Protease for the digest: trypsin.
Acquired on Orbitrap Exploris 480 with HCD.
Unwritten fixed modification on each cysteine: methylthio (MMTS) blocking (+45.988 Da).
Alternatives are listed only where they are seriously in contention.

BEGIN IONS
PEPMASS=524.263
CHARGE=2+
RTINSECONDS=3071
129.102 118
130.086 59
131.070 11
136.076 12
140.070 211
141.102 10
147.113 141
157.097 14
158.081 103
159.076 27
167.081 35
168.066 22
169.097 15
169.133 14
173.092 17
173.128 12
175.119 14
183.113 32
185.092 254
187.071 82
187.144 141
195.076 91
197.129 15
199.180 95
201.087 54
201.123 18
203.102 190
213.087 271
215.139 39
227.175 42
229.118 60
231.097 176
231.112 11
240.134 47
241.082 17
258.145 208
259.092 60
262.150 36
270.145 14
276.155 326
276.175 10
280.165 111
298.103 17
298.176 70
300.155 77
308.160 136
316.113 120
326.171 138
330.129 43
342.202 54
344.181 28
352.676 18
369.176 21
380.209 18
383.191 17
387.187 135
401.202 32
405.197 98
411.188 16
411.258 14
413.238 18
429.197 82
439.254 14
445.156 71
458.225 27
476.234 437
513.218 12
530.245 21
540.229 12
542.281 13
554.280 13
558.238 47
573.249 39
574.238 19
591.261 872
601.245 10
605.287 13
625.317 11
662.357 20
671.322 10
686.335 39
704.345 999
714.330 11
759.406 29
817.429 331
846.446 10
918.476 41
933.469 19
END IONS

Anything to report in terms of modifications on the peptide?
None to report.

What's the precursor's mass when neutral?
1046.511 Da = 2 × (m/z − 1.00728).

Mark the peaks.
| m/z | ion |
|---|---|
| 129.102 | y1-H2O+ |
| 130.086 | y1-NH3+ |
| 147.113 | y1+ |
| 159.076 | int DA-CO |
| 173.092 | int AE-CO |
| 187.071 | int DA |
| 187.144 | int TI-CO |
| 197.129 | int TI-H2O |
| 199.180 | int IL-CO |
| 201.087 | int AE |
| 201.123 | int LD-CO |
| 203.102 | a2+ |
| 213.087 | b2-H2O+ |
| 215.139 | int TI |
| 227.175 | int IL |
| 229.118 | int LD |
| 231.097 | b2+ |
| 241.082 | int EE-H2O |
| 258.145 | y2-H2O+ |
| 259.092 | int EE |
| 276.155 | y2+ |
| 298.103 | int DAE-H2O |
| 300.155 | int LDA |
| 316.113 | int DAE |
| 326.171 | b3-H2O+ |
| 330.129 | int AEE |
| 342.202 | int ILD |
| 344.181 | b3+ |
| 352.676 | y6++ |
| 387.187 | y3-H2O+ |
| 405.197 | y3+ |
| 413.238 | int ILDA |
| 429.197 | int LDAE |
| 439.254 | b4-H2O+ |
| 445.156 | int DAEE |
| 458.225 | y4-H2O+ |
| 476.234 | y4+ |
| 554.280 | b5-H2O+ |
| 573.249 | y5-H2O+ |
| 574.238 | y5-NH3+ |
| 591.261 | y5+ |
| 625.317 | b6-H2O+ |
| 686.335 | y6-H2O+ |
| 704.345 | y6+ |
| 817.429 | y7+ |
| 918.476 | y8+ |

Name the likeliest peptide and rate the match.
ETILDAEEK - 99%

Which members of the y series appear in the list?
y1, y2, y3, y4, y5, y6, y7 and y8.

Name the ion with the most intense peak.
What appears at m/z 704.345 is y6+, namely the last 6 residues (LDAEEK), charge 1+.

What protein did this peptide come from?
RuBisCO large subunit-binding protein subunit alpha, chloroplastic (AXG93_509s1240, A0A176WBB0), residues 494 to 502.

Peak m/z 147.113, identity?
The peak at m/z 147.113 is the ion y1+, which here means the last residue (K), charge 1+.